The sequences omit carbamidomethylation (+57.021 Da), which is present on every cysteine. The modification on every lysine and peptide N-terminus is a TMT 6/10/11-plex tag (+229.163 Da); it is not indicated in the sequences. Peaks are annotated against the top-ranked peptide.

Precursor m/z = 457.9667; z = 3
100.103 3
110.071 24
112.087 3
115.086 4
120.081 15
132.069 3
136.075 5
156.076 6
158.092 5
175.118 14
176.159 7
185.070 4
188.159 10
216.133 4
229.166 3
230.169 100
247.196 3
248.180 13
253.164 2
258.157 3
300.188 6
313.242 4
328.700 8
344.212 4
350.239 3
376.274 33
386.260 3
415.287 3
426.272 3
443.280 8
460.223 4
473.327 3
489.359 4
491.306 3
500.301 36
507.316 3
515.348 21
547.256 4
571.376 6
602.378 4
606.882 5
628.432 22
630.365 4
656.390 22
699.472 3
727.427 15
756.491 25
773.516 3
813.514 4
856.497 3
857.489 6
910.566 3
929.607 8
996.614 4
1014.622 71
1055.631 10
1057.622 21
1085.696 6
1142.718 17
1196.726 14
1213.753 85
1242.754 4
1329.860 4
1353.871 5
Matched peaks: y1 +K 376.27, y5 773.52, y7 +GV 929.61, y9 +GV 1085.70, b2 +GG 344.21, b3 +V 443.28, b4 +G 500.30, b6 +VG 656.39, b7 +A 727.43, b9 +LR 996.61, y2-NH3 515.35, y3-NH3 628.43, y4-NH3 699.47, y4-NH3^2+ 350.24, y5-NH3 756.49, a3 415.29, imm(R-NH3) 112.09, tag ion 230.17
ID: GGVGVGALRK
Probability correct: 0.99
Lower-ranked matches: none close
Modifications: only the fixed ones
Formula: C55[13C]8H112N16[15N]2O15
Theoretical neutral mass: 1370.8764 Da
Explained intensity: 42%
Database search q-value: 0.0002
Protein match: 40S ribosomal protein S19 (NEMVEDRAFT_v1g172396, A7SN77)
Residues: 69-78
Species: Nematostella vectensis

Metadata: This one is from Nematostella vectensis. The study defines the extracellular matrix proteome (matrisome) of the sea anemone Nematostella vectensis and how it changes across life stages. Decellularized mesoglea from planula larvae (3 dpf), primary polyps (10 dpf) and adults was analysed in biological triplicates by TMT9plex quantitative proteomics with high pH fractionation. Protease: trypsin. What were the spectra measured on? Q Exactive.